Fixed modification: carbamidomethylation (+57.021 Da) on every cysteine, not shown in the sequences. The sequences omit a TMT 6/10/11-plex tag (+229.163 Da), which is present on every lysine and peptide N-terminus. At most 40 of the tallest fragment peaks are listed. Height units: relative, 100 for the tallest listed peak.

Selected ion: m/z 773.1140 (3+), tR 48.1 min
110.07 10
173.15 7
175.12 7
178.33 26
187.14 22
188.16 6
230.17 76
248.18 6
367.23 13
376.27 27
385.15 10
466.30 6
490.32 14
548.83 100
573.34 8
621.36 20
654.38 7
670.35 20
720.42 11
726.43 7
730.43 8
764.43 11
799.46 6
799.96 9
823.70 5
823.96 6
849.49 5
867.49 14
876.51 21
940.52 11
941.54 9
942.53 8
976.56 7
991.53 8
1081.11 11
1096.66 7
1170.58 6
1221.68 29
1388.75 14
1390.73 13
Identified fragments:
| m/z | ion |
|---|---|
| 376.27 | y1 |
| 490.32 | y2 |
| 621.36 | y3 |
| 720.42 | y4 |
| 867.49 | y5 |
| 1221.68 | y9 |
| 367.23 | b1 |
| 466.30 | b2 |
| 1096.66 | b6 |
| 548.83 | b6^2 |
| 799.46 | b11^2 |
| 110.07 | immonium H |
| 230.17 | intact tag |
Call: HVGKTDPGTVFVMNK
P(correct): 99%
Calculated monoisotopic mass: 2316.3233 Da; Share of listed intensity explained: 55%; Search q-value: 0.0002; Protein's organism: Homo sapiens; Observed mass: 2316.320 Da

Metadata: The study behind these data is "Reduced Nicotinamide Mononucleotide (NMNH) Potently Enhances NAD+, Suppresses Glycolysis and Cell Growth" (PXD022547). The sample was sourced from Homo sapiens. Sample details: material: cultured cells. Enzymatic digestion was performed using trypsin. The spectra come from Orbitrap Fusion Lumos, and fragmentation was by HCD.